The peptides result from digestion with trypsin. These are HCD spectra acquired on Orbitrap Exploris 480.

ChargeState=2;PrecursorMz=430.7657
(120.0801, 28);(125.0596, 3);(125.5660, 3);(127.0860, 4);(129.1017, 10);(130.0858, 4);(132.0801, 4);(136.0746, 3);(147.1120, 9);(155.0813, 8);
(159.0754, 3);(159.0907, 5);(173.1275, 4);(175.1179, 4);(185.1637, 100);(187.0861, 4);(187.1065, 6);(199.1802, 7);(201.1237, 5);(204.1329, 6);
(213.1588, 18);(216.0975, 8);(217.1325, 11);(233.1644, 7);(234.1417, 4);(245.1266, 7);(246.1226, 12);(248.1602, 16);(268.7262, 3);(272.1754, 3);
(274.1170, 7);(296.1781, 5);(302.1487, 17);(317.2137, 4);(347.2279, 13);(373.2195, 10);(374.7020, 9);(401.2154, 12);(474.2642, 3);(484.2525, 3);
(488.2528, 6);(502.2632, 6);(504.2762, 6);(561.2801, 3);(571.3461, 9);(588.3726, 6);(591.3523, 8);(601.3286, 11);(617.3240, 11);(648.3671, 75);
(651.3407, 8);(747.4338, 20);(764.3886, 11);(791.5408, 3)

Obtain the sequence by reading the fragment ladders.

The precursor has m/z 430.7657 and charge 2+, which gives a neutral mass of 859.517 Da.

y ladder from the C-terminus, baseline water + proton = 19.018:
y1 147.1120: +128.0942 = K
y2 248.1602: +101.0482 = T
y3 347.2279: +99.0677 = V
y5 591.3523: +244.1244 = a gap that may be F + P, or L/I + M (this step gives no order)
y6 648.3671: +57.0148 = G
y7 747.4338: +99.0667 = V
Last y -> MH+ (whole peptide): 113.09 = L/I

These steps get as far as LVG<gap 244.1244>VTK, leaving the gaps open. Leu and Ile weigh the same, so both are written L.

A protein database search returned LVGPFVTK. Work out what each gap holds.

244.1244 = PF (calculated 244.121)
Calculated mass 859.517 Da; observed 859.517 Da.

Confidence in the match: almost certain, 98%
Interpreted peaks: 185.1637: a2, 648.3671: y6, 120.0801: immonium F, 747.4338: y7, 213.1588: b2, 302.1487: internal GPF, 248.1602: y2, 347.2279: y3, 401.2154: internal VGPF, 217.1325: internal PF-CO, 129.1017: y1-H2O, 147.1120: y1, 591.3523: y5, 155.0813: internal GP, 245.1266: internal PF, 201.1237: internal VT, 296.1781: y5++, 173.1275: internal VT-CO, 130.0858: y1-NH3, 127.0860: internal GP-CO